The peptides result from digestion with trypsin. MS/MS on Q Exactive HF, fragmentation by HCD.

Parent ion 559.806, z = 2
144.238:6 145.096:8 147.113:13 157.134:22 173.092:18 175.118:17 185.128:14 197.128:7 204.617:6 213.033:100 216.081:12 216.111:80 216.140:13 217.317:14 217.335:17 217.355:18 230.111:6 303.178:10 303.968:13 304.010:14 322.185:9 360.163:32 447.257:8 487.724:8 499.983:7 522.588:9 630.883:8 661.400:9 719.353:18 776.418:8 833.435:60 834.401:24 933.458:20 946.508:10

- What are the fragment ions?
  147.113 = y1; 447.257 = y4; 776.418 = y7; 833.435 = y8; 946.508 = y9; 173.092 = b2; 145.096 = a2

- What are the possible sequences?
  ATIGDTITQAK - 99%

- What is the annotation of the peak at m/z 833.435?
  The ion y8 accounts for m/z 833.435: the last 8 residues (GDTITQAK), charge 1+.

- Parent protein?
  Voltage-dependent calcium channel subunit alpha-2/delta-1a isoform X1 (cacna2d1a, A0A8M3ARM5), residues 616 to 626.

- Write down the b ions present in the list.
  b2.

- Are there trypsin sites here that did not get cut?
  No missed sites.